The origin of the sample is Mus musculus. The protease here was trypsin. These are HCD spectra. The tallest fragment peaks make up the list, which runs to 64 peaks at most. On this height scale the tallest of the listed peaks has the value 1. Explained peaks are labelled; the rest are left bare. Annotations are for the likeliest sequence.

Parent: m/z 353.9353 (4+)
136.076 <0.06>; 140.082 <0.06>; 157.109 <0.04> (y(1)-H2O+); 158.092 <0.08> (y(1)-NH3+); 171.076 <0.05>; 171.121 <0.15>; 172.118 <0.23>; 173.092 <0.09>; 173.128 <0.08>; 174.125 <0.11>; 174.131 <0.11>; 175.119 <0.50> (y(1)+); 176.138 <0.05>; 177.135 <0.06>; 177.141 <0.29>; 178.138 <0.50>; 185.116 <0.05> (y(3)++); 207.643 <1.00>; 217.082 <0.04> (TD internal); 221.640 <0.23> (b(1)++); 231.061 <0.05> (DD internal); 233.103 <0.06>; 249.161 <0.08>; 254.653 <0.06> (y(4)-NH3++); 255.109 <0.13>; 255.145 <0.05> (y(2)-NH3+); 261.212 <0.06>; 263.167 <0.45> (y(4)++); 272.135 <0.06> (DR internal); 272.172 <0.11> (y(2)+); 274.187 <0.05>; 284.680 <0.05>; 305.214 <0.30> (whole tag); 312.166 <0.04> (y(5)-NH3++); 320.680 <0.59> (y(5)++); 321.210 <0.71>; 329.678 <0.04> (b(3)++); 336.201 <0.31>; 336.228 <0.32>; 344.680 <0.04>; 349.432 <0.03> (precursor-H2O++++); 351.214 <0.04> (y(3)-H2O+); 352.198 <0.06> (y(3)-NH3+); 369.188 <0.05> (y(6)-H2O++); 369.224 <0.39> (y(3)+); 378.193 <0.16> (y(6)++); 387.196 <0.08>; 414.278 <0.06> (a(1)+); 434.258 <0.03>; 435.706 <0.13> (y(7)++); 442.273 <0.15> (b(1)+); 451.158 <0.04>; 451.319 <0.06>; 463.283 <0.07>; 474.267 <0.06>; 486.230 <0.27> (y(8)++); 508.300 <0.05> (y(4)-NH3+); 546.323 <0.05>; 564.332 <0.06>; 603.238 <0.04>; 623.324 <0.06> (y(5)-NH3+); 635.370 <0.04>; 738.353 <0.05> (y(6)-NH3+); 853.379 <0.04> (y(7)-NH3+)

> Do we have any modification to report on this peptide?
Affirmative: a TMTpro tag on the N-terminus.

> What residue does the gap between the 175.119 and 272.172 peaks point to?
The difference is 97.053, which corresponds to proline (P), residue mass 97.053.

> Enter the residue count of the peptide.
9 residues long.

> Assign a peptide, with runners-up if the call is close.
- (+304.21)-HTDDDRPPR (prob. 99%)

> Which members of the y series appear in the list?
y1, y2, y3, y4, y5, y6, y7 and y8.

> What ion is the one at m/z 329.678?
What appears at m/z 329.678 is b(3)++, namely the first 3 residues (HTD), charge 2+.